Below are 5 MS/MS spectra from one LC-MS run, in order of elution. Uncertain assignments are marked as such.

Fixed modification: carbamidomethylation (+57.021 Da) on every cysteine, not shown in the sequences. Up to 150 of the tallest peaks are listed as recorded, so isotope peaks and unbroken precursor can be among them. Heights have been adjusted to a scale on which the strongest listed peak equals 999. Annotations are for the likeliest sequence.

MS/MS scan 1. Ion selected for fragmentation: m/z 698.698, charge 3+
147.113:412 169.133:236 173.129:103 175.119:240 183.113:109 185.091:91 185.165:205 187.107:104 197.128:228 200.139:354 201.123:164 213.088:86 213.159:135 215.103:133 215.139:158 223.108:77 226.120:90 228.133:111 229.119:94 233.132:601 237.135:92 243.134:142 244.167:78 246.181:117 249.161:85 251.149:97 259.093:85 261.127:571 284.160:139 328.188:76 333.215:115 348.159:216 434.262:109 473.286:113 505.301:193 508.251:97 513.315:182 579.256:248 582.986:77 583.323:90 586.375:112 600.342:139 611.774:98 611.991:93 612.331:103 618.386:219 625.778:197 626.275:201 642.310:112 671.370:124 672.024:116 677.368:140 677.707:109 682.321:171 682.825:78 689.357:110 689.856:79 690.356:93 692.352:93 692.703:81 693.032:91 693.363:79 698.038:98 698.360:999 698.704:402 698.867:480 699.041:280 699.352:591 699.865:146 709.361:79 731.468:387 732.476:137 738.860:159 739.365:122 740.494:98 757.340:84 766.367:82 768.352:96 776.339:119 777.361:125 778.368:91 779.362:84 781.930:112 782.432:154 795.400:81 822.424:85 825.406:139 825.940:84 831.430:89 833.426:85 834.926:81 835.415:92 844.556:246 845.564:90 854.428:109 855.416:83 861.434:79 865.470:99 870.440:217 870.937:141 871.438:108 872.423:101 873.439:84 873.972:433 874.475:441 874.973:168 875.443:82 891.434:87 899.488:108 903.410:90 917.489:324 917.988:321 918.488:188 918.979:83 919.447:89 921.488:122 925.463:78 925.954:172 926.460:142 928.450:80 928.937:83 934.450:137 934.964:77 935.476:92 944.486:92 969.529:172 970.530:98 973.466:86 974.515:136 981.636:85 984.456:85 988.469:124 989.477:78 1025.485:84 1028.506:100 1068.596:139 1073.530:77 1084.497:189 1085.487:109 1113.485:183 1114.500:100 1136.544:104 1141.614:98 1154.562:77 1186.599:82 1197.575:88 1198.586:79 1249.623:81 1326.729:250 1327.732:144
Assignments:
- 147.113: y1 +K
- 246.181: y2 +V
- 333.215: y3 +S
- 434.262: y4 +T
- 505.301: y5 +A
- 781.930: y14^2+
- 873.972: y16^2+ +PS
- 582.986: y16^3+
- 917.489: y17^2+ +S
- 611.991: y17^3+
- 261.127: b2 +M(ox)L
- 348.159: b3 +S
- 795.400: b14^2+
- 197.128: b2-64
- 284.160: b3-64
- 233.132: a2
- 677.368: prec-64^3+
- 692.703: prec-18^3+
- 698.704: prec^3+
- 583.323: y16^3+ iso1
- 612.331: y17^3+ iso1
- 677.707: prec-64^3+ iso1
- 693.032: prec-18^3+ iso1
- 693.363: prec-18^3+ iso2
- 699.041: prec^3+ iso1
- 782.432: y14^2+ iso1
- 874.475: y16^2+ iso1
- 874.973: y16^2+ iso2
- 917.988: y17^2+ iso1
- 918.488: y17^2+ iso2
Potential peptides:
#1 M(ox)LSPSHISQ(deam)EHLLVATSVK 60%
#2 M(ox)LSPSHISQ(deam)EHLVLATSVK 5%
Two adjacent residues could be the other way round.

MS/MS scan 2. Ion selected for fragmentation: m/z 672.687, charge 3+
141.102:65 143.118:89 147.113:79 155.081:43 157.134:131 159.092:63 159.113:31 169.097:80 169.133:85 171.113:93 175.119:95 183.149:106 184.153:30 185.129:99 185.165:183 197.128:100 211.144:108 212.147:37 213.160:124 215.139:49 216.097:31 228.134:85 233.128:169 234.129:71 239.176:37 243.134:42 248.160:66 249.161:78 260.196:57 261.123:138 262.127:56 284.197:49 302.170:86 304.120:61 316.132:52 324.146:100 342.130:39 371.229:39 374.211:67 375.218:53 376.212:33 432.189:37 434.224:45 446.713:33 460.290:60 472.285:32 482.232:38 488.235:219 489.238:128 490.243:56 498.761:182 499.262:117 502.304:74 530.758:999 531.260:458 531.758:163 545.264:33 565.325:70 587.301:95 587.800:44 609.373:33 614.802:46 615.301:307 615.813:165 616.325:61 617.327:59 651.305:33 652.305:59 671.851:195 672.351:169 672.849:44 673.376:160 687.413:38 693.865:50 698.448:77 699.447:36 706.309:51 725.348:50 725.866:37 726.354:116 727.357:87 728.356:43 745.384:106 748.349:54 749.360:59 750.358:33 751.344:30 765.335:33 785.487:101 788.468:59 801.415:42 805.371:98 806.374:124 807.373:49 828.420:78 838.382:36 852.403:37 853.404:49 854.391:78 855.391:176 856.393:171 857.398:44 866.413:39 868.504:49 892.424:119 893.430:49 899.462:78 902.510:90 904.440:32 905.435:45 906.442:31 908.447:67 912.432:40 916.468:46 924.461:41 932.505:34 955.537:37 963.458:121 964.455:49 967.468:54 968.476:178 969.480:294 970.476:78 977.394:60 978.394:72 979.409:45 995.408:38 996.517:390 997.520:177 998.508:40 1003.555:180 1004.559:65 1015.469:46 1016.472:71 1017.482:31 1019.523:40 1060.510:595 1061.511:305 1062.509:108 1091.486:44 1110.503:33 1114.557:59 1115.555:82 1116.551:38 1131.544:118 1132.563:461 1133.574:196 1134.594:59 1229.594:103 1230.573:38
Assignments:
- 147.113: y1 +K
- 260.196: y2 +L
- 698.448: y6
- 785.487: y7 +S
- 932.505: y8 +M(ox)
- 725.866: y13^2+
- 324.146: b2 +WH
- 565.325: b4 +KI
- 996.517: b8
- 498.761: b8^2+
- 1230.573: b10 +SM(ox)
- 371.229: y3-18
- 693.865: y13-64^2+
- 434.224: b3-18
- 672.351: prec^3+
- 159.092: immonium W
- 499.262: b8^2+ iso1
- 699.447: y6 iso1
- 997.520: b8 iso1
Potential peptides:
#1 WHKIPGYNSM(ox)SPVIELK picked at isotope +1 30%
#2 WHKIP(ox)GYNSMSPVIELK picked at isotope +1 15%
The peaks do not settle the modification site.

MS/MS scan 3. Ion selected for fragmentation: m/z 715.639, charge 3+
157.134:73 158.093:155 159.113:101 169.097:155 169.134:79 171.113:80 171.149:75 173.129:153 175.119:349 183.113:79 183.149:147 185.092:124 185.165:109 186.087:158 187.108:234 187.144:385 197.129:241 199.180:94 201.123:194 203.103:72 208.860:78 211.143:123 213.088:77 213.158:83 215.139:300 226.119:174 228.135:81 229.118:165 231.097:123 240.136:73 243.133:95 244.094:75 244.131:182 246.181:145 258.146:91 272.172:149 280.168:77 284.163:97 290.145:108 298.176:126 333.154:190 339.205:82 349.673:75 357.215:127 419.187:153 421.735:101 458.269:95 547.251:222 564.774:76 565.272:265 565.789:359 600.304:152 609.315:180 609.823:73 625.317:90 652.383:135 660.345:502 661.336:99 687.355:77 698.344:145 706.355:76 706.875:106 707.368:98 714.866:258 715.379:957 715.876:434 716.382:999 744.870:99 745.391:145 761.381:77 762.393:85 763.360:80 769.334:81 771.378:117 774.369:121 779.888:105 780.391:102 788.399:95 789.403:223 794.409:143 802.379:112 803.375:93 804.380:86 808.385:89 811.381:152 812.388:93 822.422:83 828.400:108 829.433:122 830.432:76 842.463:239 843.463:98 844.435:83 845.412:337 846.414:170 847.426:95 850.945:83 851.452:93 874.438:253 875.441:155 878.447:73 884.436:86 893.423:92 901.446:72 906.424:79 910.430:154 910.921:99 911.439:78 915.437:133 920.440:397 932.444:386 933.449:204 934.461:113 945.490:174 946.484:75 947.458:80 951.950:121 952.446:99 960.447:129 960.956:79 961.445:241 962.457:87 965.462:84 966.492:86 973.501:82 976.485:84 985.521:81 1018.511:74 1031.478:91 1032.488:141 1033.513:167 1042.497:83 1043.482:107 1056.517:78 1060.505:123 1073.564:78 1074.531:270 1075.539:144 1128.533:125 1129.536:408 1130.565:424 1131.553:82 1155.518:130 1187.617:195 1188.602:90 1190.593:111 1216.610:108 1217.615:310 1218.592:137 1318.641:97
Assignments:
- 175.119: y1 +R
- 290.145: y2 +D
- 419.187: y3 +E
- 547.251: y4 +Q
- 788.399: y6 +QL
- 845.412: y7 +G
- 932.444: y8 +S
- 1060.505: y9 +Q
- 186.087: b2 +NA
- 333.154: b3 +F
- 771.378: y6-17
- 828.400: y7-17
- 1042.497: y9-18
- 1043.482: y9-17
- 158.093: a2
- 789.403: y6 iso1
- 846.414: y7 iso1
- 933.449: y8 iso1
Potential peptides:
#1 NAFACFDEEQSGQLQEDR picked at isotope +1 99%
Residues the ladder does not order: N1-A2, A4-E9, Q13-L14

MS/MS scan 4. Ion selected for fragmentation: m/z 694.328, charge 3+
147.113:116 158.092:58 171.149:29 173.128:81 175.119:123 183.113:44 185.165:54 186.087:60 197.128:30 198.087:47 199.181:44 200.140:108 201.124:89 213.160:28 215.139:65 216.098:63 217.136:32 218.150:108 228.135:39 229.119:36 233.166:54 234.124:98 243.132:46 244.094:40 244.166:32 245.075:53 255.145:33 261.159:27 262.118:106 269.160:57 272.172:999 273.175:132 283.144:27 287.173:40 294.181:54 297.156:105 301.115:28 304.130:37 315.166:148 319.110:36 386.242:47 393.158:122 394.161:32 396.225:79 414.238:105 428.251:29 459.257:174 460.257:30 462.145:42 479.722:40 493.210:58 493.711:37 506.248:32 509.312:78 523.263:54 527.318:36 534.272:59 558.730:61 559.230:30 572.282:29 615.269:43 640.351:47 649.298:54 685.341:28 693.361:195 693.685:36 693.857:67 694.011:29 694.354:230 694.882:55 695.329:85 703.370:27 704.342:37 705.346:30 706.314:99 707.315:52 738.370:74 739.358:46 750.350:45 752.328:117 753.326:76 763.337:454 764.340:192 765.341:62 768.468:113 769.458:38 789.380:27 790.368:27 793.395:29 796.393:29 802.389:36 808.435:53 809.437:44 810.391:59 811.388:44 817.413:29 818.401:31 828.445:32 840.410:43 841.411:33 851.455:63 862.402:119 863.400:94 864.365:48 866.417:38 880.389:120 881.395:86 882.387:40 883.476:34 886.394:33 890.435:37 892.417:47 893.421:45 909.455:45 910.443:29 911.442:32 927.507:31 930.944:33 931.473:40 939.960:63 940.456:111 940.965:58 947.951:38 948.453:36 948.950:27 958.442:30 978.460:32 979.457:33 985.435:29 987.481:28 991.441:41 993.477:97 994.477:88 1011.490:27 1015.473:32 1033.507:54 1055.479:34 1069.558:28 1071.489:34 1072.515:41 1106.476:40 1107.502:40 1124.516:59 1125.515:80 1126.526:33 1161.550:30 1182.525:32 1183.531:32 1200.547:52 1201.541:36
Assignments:
- 147.113: y1 +K
- 218.150: y2 +A
- 738.370: y6
- 851.455: y7 +I
- 890.435: y14^2+
- 947.951: y15^2+ +D
- 186.087: b2 +NA
- 301.115: b3 +D
- 493.210: b8^2+
- 558.730: b9^2+ +M
- 615.269: b10^2+ +I
- 882.387: b14^2+
- 200.140: y2-18
- 201.124: y2-17
- 428.251: y4-18
- 958.442: b16-18^2+
- 158.092: a2
- 493.711: b8^2+ iso1
- 559.230: b9^2+ iso1
- 948.453: y15^2+ iso1
- 948.950: y15^2+ iso2
Potential peptides:
#1 NADFDRHEMIIYEEVAK picked at isotope +1 85%
Residues the ladder does not order: N1-A2, F4-E8, Y12-E14

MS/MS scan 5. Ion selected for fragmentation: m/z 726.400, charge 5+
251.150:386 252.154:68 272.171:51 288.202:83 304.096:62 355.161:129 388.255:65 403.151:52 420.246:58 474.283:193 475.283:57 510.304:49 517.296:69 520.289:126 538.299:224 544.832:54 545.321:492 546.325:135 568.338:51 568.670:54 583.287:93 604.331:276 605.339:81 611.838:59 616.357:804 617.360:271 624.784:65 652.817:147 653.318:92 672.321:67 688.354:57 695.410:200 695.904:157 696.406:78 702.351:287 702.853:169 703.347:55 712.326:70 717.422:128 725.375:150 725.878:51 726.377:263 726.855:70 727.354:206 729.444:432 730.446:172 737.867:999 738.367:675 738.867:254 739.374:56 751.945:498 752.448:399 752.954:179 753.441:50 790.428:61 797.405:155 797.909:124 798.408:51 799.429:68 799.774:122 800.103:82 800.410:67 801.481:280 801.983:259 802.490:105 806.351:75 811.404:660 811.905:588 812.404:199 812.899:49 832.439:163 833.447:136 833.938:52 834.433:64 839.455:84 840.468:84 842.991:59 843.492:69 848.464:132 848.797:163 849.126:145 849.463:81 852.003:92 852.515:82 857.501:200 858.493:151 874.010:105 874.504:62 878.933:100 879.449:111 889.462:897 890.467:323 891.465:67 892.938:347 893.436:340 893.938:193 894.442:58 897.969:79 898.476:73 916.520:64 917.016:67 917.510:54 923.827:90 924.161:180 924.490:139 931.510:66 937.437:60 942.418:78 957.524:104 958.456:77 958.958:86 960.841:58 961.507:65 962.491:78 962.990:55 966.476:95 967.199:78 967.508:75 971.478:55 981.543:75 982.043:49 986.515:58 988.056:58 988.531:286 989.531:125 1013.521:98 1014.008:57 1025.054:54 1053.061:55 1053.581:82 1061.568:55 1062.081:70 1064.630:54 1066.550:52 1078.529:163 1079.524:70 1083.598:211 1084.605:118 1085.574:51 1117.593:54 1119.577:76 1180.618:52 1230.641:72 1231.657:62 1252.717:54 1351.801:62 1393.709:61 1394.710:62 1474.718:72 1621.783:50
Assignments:
- 288.202: y2 +IR
- 474.283: y3 +W
- 545.321: y4 +A
- 616.357: y5 +A
- 729.444: y6 +L
- 857.501: y7 +Q
- 1083.598: y9 +PE
- 1393.709: y11 +YF
- 897.969: y15^2+
- 962.491: y16^2+ +E
- 251.150: b2 +HL
- 538.299: b5 +SSL
- 544.832: b10^2+
- 695.410: b13^2+ +PFG
- 751.945: b14^2+ +I
- 801.481: b15^2+ +V
- 852.003: b16^2+ +T
- 568.338: b16^3+
- 916.520: b17^2+ +E
- 1053.061: b20^2+ +ESG
- 799.429: b22^3+ +KY
- 848.464: b23^3+ +F
- 923.827: b25^3+ +PE
- 688.354: y11-18^2+
- 889.462: y15-17^2+
- 520.289: b5-18
- 842.991: b16-18^2+
- 843.492: b16-17^2+
- 510.304: a5
- 355.161: internal-PEQ
- 252.154: b2 iso1
- 475.283: y3 iso1
- 546.325: y4 iso1
- 568.670: b16^3+ iso1
- 617.360: y5 iso1
- 730.446: y6 iso1
- 752.448: b14^2+ iso1
- 752.954: b14^2+ iso2
- 801.983: b15^2+ iso1
- 802.490: b15^2+ iso2
- 848.797: b23^3+ iso1
- 849.126: b23^3+ iso2
- 849.463: b23^3+ iso3
- 898.476: y15^2+ iso1
- 917.016: b17^2+ iso1
- 917.510: b17^2+ iso2
- 924.161: b25^3+ iso1
- 924.490: b25^3+ iso2
- 962.990: y16^2+ iso1
- 1084.605: y9 iso1
- 1394.710: y11 iso1
Potential peptides:
#1 HLSSLPLAIRPFGIVTEESGKYFPEQLAAWIR picked at isotope +2 99%
Residues the ladder does not order: H1-L2, S3-L5, P6-R10, P11-G13, E18-G20, P24-E25, I31-R32

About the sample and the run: Organism(s): Pocillopora acuta. Pools of 10 larvae extracted with TFA and neutralised with Tris, reduced (TCEP), alkylated (chloroacetamide), trypsin-digested and C18-desalted. NanoLC on CSH C18 with a 45 min gradient, Q Exactive HF, positive ESI, Top20 DDA. Conditions of this sample: material: whole larvae (pool of 10); time: stage 4 settler. Digestion: trypsin. The fragmentation method was HCD, and the measurements were made on Q Exactive HF.